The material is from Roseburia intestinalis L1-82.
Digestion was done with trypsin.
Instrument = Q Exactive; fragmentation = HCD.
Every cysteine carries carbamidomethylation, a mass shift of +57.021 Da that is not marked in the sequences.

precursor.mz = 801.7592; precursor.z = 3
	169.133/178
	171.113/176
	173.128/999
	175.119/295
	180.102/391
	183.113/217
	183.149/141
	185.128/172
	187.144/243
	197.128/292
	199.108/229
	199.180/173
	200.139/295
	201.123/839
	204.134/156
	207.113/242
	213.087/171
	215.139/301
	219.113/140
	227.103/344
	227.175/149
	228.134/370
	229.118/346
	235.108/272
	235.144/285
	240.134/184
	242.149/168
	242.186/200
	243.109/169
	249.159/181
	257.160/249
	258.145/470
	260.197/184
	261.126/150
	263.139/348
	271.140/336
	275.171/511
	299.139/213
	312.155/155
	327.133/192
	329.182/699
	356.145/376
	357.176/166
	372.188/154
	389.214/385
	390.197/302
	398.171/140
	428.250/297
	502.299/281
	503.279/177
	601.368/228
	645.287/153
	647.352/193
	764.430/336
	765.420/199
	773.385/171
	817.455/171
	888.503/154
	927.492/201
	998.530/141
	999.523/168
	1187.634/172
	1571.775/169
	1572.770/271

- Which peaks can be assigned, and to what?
  y2 (275.171), y3 (389.214), y4 (502.299), y5 (601.368), y6 (764.430), y7 (927.492), y8 (998.530), y13 (1571.775), b2 (201.123), b3 (329.182), b4 (428.250), b10 (1187.634), y2-H2O (257.160), y2-NH3 (258.145), y3-NH3 (372.188), b2-H2O (183.113), b3-NH3 (312.155), b17-NH3^2 (999.523), a2 (173.128), int(PEE) (356.145), int(AYY) (398.171), int(PEEFAA) (645.287), y13 M+1 (1572.770)

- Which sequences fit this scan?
  SLQVYLKPEEFAAYYVINQK, 99%

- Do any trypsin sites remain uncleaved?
  There are none.

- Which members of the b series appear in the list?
  b2, b3, b4 and b10.

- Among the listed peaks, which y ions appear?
  y2, y3, y4, y5, y6, y7, y8 and y13.